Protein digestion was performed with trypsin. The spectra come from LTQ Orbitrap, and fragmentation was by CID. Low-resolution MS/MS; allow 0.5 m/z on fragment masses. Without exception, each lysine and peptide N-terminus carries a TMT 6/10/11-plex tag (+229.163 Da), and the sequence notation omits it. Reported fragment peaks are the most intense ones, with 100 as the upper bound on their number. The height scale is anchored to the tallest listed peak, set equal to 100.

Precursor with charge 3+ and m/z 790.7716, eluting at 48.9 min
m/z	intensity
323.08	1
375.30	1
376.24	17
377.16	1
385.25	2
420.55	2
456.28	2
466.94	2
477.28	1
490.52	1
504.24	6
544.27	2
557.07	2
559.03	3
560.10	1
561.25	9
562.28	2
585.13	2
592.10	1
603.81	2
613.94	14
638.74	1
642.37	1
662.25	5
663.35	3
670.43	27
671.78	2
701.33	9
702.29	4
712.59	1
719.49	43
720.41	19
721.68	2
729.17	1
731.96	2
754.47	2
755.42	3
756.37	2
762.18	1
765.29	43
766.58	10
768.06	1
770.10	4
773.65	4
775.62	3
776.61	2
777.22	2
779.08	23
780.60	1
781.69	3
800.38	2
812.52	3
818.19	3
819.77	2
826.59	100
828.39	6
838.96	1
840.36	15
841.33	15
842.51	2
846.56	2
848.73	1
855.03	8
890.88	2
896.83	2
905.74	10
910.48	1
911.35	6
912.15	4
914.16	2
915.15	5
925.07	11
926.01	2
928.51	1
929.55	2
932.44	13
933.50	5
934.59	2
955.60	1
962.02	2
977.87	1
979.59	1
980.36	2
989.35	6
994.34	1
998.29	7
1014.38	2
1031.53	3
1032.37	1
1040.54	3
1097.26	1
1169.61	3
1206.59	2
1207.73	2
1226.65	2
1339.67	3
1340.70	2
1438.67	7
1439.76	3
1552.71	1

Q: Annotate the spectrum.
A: 376.24 (y1+); 377.16 (y1+ isotope); 504.24 (y2+); 544.27 (y3-NH3+); 561.25 (y3+); 562.28 (y3+ isotope); 585.13 (b11++); 613.94 (b12++); 662.25 (y4+); 670.43 (b13++); 701.33 (y5-H2O+); 719.49 (y5+); 720.41 (y5+ isotope); 755.42 (b7+); 800.38 (y6-H2O+); 826.59 (b16++); 855.03 (b17++); 905.74 (b18++); 911.35 (b9+); 925.07 (b19-H2O++); 932.44 (y7+); 933.50 (y7+ isotope); 1031.53 (y8+); 1032.37 (y8+ isotope); 1040.54 (b10+); 1169.61 (b11+); 1226.65 (b12+); 1339.67 (b13+); 1340.70 (b13+ isotope); 1438.67 (b14+); 1439.76 (b14+ isotope); 1552.71 (b15+)

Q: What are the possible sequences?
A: GAGGSPVGVEEGLVNVGTGQK, 99%

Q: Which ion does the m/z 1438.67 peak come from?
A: At m/z 1438.67: b14+, corresponding to the first 14 residues (GAGGSPVGVEEGLV), charge 1+.